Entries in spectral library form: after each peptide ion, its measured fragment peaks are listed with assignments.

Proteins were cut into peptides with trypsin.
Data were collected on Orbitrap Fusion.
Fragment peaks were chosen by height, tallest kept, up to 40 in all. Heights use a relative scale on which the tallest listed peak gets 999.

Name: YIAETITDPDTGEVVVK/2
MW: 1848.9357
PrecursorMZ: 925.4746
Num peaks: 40
173.4492 90
187.1438 47
201.0866 72 internal AE
246.1809 67 y2
249.1595 471 a2
277.1545 299 b2
284.1239 86 internal AET-H2O
302.1346 146 internal AET
345.2495 57 y3
348.1920 176 b3
360.1924 47
397.2083 96
415.2193 56 y8-NH3^2+
431.2232 44
444.3184 63 y4
449.2407 68 a4
477.2340 107 b4
500.2001 57 internal PDTGE
544.3133 51
550.2874 50 a5
560.2717 186 b5-H2O
578.2834 149 b5
599.2681 72 internal PDTGEV
630.3821 47 y6
645.3623 38
673.3567 135 b6-H2O
691.3686 39 b6
698.3359 83
731.4304 133 y7
797.4020 55
815.3421 45
907.4437 48 b8
914.4103 55
943.5099 999 y9
1058.5364 319 y10
1159.5834 811 y11
1272.6669 254 y12
1373.7136 205 y13
1502.7511 62 y14
1573.7932 116 y15
Reliability: very strong

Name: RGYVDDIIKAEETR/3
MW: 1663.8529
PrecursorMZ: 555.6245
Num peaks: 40
173.4145 42
173.4231 128
175.1178 69 y1
185.1643 42
199.1794 141 internal II-CO
200.1395 43 internal KA
201.1224 54
227.1742 43 internal II
233.1638 61
261.1594 46
276.1652 323 y2
358.6821 65 y6-NH3^2+
367.1943 413 y6^2+
405.2076 67 y3
423.7373 114 y7^2+
458.2220 42 internal KAEE
476.2607 41 b4
480.2791 172 y8^2+
534.2518 200 y4
537.7903 130 y9^2+
549.6220 70 precursor-H2O^3+
557.3046 69 b10-H2O^2+
566.3090 88 b10^2+
591.2874 176 b5
605.2881 890 y5
633.3254 59
668.3661 60
695.3516 97 b12^2+
704.3533 63
706.3141 999 b6
733.3825 789 y6
803.3978 49
819.3981 768 b7
846.4643 208 y7
851.4230 171
882.4193 110
883.4222 116
904.4840 186 a8
932.4796 539 b8
949.5045 50
Reliability: very strong

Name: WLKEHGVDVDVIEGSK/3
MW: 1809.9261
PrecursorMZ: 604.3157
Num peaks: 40
147.1111 192 y1
159.0900 558 Imm-W
170.0582 220
173.0900 312
255.1465 223
272.1722 584 a2
291.1632 396 y3
367.6808 220 b6-NH3^2+
411.7307 396
417.2126 206 b7-NH3^2+
420.2048 315 y4
425.7275 175 b7^2+
474.7271 253 b8-NH3^2+
483.2395 571 b8^2+
485.7630 654
533.2834 465 y5
551.2917 978
562.9409 177
589.2983 248
590.2900 349 b10^2+
598.6343 545 precursor-NH3^3+
627.8129 265 y12^2+
632.3525 413 y6
639.8205 181 b11^2+
738.8572 264
747.3784 999 y7
756.3774 876 y14^2+
762.3719 236
772.4836 178
773.4839 195
792.3860 180
797.8717 227
812.9183 604 y15^2+
846.4421 453 y8
935.5392 309
936.5413 414
961.4669 943 y9
970.5133 599
1035.6067 197
1117.5475 270 y11
Reliability: very strong